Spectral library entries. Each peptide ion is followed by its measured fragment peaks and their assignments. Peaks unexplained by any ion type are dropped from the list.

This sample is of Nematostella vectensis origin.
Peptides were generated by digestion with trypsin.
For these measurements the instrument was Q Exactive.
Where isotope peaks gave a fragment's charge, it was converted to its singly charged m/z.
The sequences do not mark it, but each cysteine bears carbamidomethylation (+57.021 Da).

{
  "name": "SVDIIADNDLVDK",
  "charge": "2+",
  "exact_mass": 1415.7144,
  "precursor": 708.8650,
  "Mz": [129.102, 130.086, 147.113, 159.113, 187.108, 199.181, 201.123, 215.102, 227.176, 229.118, 262.139, 302.135, 342.201, 345.105, 361.209, 387.224, 397.210, 415.219, 416.143, 458.189, 474.292, 703.361, 818.390, 889.425, 1002.510, 1115.590, 1230.620],
  "int": [118, 55, 98, 570, 329, 50, 261, 33, 39, 89, 123, 999, 45, 40, 111, 210, 43, 283, 42, 30, 61, 107, 220, 699, 516, 89, 254],
  "ann": ["y1-H2O", "y1-NH3", "y1", "a2", "b2", "int II-CO", "int DI-CO", "int VD", "int II", "int DI", "y2", "b3", "int DII", "int DND", "y3", "a4", "b4-H2O", "b4", "int ADND", "int DNDL", "y4", "y6", "y7", "y8", "y9", "y10", "y11"]
}
Assignment confidence: 99%

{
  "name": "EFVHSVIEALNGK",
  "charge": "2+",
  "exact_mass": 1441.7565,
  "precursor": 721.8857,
  "Mz": [110.072, 120.081, 129.102, 130.086, 147.113, 204.134, 215.138, 225.097, 237.134, 243.134, 249.123, 259.107, 277.118, 301.151, 318.177, 431.261, 495.234, 502.296, 513.247, 600.276, 631.342, 681.332, 744.423, 843.486, 930.524, 1012.500, 1049.574, 1067.586, 1166.652],
  "int": [594, 236, 220, 98, 123, 333, 111, 90, 107, 265, 238, 95, 276, 196, 310, 130, 120, 180, 174, 117, 117, 172, 193, 167, 630, 169, 264, 999, 144],
  "ann": ["H immonium", "F immonium", "y1-H2O", "y1-NH3", "y1", "y2", "int IE-CO", "int HS", "int VH", "int IE", "a2", "b2-H2O", "b2", "y3-NH3", "y3", "y4", "b4-H2O", "y5", "b4", "b5", "y6", "b6-H2O", "y7", "y8", "y9", "b9", "y10-H2O", "y10", "y11"]
}
Assignment confidence: 99%

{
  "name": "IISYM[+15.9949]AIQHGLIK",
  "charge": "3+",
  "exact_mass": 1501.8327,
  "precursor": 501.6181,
  "Mz": [129.103, 130.086, 136.076, 147.112, 187.143, 199.180, 227.175, 260.197, 398.137, 469.174, 481.788, 513.788, 595.325, 678.397, 808.507, 879.534, 962.570, 1276.668],
  "int": [177, 109, 229, 202, 220, 999, 116, 228, 66, 68, 79, 221, 94, 105, 112, 216, 97, 314],
  "ann": ["y1-H2O", "y1-NH3", "Y immonium", "y1", "y3++", "a2", "b2", "y2", "int SYM[+15.9949]", "int SYM[+15.9949]A", "y9-CH4SO++", "y9++", "y10++", "y6-NH3", "y7", "y8", "y9-CH4SO", "y11"]
}
Assignment confidence: 99%

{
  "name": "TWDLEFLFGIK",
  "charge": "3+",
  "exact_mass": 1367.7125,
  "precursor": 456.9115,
  "Mz": [102.055, 120.081, 129.102, 130.086, 147.113, 159.092, 201.124, 205.097, 229.118, 232.648, 233.165, 243.134, 260.139, 260.197, 261.159, 288.134, 289.188, 302.112, 317.218, 318.180, 358.160, 403.161, 464.287, 488.251, 516.246, 577.371, 627.274, 645.291, 724.438, 774.348],
  "int": [176, 999, 135, 148, 282, 61, 74, 40, 51, 18, 122, 33, 112, 68, 64, 190, 18, 69, 300, 134, 44, 478, 667, 42, 52, 260, 54, 73, 163, 35],
  "ann": ["E immonium", "F immonium", "y1-H2O", "y1-NH3", "y1", "W immonium", "int DL-CO", "int FG", "int DL", "y4++", "int FL-CO", "int LE", "a2", "y2", "int FL", "b2", "y5++", "int WD", "y3", "int LFG", "int DLE", "b3", "y4", "a4", "b4", "y5", "b5-H2O", "b5", "y6", "b6-H2O"]
}
Assignment confidence: 99%